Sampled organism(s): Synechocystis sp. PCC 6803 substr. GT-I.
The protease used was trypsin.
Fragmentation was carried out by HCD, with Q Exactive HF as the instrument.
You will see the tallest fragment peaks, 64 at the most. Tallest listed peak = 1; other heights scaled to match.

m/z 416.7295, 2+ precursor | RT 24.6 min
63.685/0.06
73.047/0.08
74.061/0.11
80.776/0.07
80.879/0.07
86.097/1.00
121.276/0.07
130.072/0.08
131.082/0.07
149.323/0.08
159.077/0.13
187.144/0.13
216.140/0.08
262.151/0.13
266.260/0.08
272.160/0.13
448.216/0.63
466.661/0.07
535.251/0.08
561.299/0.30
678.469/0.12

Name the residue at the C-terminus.
The residue is arginine (R).

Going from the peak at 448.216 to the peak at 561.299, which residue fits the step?
The spacing of 113.083 matches leucine or isoleucine (L/I), whose residue mass is 113.084.

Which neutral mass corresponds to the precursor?
The value is 831.444 Da, the product of (m/z − 1.00728) and 2.

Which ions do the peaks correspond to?
| m/z | ion |
|---|---|
| 74.061 | a(1) |
| 86.097 | imm(L/I) |
| 131.082 | a(2) |
| 159.077 | b(2) |
| 262.151 | y(2) |
| 272.160 | b(3) |
| 448.216 | y(4) |
| 561.299 | y(5) |

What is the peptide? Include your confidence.
TGLIGESR (prob. 0.99)